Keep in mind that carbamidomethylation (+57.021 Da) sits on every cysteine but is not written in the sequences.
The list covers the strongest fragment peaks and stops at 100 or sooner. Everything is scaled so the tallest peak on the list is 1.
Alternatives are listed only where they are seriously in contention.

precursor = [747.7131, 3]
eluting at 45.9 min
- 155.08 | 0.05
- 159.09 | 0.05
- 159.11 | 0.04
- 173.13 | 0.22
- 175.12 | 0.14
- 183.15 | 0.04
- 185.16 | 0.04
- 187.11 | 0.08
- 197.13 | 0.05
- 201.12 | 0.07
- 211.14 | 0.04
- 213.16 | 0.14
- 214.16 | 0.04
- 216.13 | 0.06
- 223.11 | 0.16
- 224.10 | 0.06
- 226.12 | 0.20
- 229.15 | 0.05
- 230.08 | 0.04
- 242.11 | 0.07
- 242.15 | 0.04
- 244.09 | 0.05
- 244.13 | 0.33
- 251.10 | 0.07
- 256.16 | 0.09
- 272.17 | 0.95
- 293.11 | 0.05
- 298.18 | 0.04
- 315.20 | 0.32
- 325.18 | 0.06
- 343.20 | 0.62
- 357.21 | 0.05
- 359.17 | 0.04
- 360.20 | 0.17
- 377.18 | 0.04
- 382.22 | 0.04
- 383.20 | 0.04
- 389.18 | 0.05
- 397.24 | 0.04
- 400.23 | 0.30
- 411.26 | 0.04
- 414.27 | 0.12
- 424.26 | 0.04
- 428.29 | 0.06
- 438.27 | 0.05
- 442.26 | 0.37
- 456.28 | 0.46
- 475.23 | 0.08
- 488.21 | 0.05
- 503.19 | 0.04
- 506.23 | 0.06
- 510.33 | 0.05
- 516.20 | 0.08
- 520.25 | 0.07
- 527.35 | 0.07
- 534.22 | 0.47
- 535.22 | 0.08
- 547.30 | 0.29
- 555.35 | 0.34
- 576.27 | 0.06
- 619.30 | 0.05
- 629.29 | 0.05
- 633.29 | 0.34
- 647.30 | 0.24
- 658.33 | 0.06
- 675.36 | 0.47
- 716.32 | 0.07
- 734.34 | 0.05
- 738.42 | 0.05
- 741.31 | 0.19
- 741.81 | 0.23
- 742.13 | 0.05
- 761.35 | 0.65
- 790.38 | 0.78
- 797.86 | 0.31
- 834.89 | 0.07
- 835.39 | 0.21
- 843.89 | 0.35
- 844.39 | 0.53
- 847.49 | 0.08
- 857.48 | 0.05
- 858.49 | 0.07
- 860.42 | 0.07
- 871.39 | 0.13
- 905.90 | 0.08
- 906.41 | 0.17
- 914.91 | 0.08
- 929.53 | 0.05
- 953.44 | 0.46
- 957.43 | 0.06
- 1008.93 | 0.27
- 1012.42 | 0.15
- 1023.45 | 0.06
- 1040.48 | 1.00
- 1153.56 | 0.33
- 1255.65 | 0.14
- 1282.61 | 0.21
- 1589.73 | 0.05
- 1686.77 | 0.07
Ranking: {"VSGVVIPGSYELSYDQFQPR": "almost certain"}
PTMs: none; Formula: C102H153N25O32; Calculated monoisotopic mass: 2240.1113 Da; Explained intensity: 67%; Cleavages seen: 16 of 19; Taxon: Nezara viridula; Measured neutral mass: 2240.117 Da
Peaks accounted for: internal PG = 155.08 | a2+ = 159.11 | internal LS-CO = 173.13 | y1+ = 175.12 | internal IP-CO = 183.15 | internal VI-CO = 185.16 | b2+ = 187.11 | internal LS = 201.12 | internal IP = 211.14 | internal VI = 213.16 | a3+ = 216.13 | internal SY-CO = 223.11 | internal PGS-H2O = 224.10 | b3-H2O+ = 226.12 | internal PGS = 242.11 | internal DQ = 244.09 | b3+ = 244.13 | internal SY = 251.10 | internal GVV = 256.16 | y2+ = 272.17 | internal YE = 293.11 | a4+ = 315.20 | b4-H2O+ = 325.18 | b4+ = 343.20 | y3-H2O+ = 382.22 | y3-NH3+ = 383.20 | y3+ = 400.23 | b5-H2O+ = 424.26 | b5+ = 442.26 | a6+ = 527.35 | internal PGSYE = 534.22 | y4+ = 547.30 | b6+ = 555.35 | y10-NH3++ = 633.29 | internal PGSYEL = 647.30 | y5-NH3+ = 658.33 | y5+ = 675.36 | y6+ = 790.38 | y14-H2O++ = 834.89 | y14++ = 843.89 | y14++ 13C = 844.39 | y7+ = 953.44 | y8-NH3+ = 1023.45 | y8+ = 1040.48 | y9+ = 1153.56 | y10+ = 1282.61 | y13+ = 1589.73 | y14+ = 1686.77

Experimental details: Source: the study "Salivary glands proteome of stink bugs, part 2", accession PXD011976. This sample is of Nezara viridula origin. Recorded for this sample: material: salivary glands; sex and stage: mature female; extract: soluble protein extract, trypsin digest. Digestion: trypsin. Instrument = Q Exactive Plus.